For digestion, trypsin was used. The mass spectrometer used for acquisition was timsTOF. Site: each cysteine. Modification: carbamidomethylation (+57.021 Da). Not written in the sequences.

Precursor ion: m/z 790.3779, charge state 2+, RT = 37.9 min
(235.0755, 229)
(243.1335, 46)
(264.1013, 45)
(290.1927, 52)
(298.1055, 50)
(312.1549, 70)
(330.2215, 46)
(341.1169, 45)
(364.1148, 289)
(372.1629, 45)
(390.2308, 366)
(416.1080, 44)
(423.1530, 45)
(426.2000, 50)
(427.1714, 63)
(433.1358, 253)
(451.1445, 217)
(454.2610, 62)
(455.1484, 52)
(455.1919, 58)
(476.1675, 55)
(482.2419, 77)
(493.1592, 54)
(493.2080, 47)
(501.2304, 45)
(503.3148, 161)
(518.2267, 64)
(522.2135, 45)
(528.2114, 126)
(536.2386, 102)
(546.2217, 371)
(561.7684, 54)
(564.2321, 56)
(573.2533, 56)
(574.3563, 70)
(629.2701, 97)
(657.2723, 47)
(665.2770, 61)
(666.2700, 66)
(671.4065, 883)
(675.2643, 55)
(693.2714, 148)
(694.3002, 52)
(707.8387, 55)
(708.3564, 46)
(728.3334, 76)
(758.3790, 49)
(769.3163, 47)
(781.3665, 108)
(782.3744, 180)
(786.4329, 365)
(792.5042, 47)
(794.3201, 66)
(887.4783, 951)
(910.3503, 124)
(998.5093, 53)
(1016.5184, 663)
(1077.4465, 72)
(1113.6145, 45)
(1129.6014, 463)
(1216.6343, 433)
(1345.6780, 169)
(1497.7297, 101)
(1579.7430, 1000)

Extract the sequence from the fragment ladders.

Charge 2+ and m/z 790.3779 put the neutral mass of the precursor at 1578.741 Da.

y series, C-terminal end first, starting from the mass of water plus a proton (19.018):
y 390.2308: +371.2130 = a gap, left open
y 503.3148: +113.0840 = L/I
y 574.3563: +71.0415 = A
y 671.4065: +97.0502 = P
y 786.4329: +115.0264 = D
y 887.4783: +101.0454 = T
y 1016.5184: +129.0401 = E
y 1129.6014: +113.0830 = L/I
y 1216.6343: +87.0329 = S
y 1345.6780: +129.0437 = E
Taking the last y ion from MH+ leaves 234.07 = a gap that could be M(+15.99) + S

b ions read from the N-terminal end; the starting point is a proton (1.007):
b2 235.0755: +234.0682 = a gap that could be M(+15.99) + S
b3 364.1148: +129.0393 = E
b4 451.1445: +87.0297 = S
b5 564.2321: +113.0876 = L/I
b6 693.2714: +129.0393 = E
b7 794.3201: +101.0487 = T
b 1077.4465: +283.1264 = a gap that could be P + W

Reading, N- to C-terminus: {234.0682}ESLETDPAL{371.2130} (unresolved stretches are given as masses). L is written for L/I.

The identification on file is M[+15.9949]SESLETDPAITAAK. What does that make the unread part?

234.0682 = M[+15.9949]S (calculated 234.067)
371.2130 = TAAK (calculated 371.217)
Peptide mass: 1578.745 Da (calculated).

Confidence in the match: 0.99
Peak identities: 235.0755 = b_2, 243.1335 = int LE, 364.1148 = b_3, 390.2308 = y_4, 423.1530 = a_4, 433.1358 = b_4-H2O, 451.1445 = b_4, 454.2610 = int PAITA, 503.3148 = y_5, 536.2386 = a_5, 546.2217 = b_5-H2O, 564.2321 = b_5, 574.3563 = y_6, 629.2701 = b_6-CH4SO, 665.2770 = a_6, 671.4065 = y_7, 675.2643 = b_6-H2O, 693.2714 = b_6, 758.3790 = parent-CH4SO^2, 781.3665 = parent-H2O^2, 786.4329 = y_8, 794.3201 = b_7, 887.4783 = y_9, 998.5093 = y_10-H2O, 1016.5184 = y_10, 1077.4465 = b_10, 1129.6014 = y_11, 1216.6343 = y_12, 1345.6780 = y_13, 1579.7430 = parent